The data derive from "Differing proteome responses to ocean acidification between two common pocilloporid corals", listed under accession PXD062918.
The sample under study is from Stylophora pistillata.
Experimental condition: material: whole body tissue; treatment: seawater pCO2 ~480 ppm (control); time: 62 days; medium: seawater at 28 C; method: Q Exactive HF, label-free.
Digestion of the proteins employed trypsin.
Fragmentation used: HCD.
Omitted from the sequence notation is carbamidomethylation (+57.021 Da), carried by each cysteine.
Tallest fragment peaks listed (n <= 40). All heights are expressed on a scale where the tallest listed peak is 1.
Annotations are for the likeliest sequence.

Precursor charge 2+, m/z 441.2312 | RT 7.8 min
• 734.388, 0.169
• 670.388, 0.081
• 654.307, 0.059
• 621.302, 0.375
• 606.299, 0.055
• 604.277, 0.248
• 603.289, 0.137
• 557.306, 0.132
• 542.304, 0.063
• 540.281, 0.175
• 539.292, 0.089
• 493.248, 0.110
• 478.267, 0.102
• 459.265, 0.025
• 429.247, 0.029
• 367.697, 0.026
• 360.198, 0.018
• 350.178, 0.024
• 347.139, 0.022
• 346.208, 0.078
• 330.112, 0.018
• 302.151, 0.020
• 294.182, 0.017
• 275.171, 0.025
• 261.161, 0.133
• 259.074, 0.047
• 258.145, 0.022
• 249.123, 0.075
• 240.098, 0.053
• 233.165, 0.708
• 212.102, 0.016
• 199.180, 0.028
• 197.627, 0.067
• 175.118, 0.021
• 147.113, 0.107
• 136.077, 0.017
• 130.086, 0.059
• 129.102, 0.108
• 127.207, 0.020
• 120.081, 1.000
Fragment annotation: 147.113 y1, 275.171 y2, 346.208 y3, 493.248 y4, 621.302 y5, 734.388 y6, 367.697 y6^2+, 261.161 b2, 129.102 y1-H2O, 130.086 y1-NH3, 258.145 y2-NH3, 429.247 y4-CH4SO, 557.306 y5-CH4SO, 604.277 y5-NH3, 670.388 y6-CH4SO, 233.165 a2, 347.139 internal QM[+15.9949]A, 120.081 imm F
First choice: FLQM[+15.9949]AQK
P(correct): 99%
Modifications: oxidation on M4 | Chemical formula: C39H64N10O11S | Explained intensity: 75% | Bonds covered: 6 of 6 | Source protein: Clathrin heavy chain (CLTC, A0A2B4RPA9) | Protein positions: 1065-1071 | Neutral mass: 880.448 Da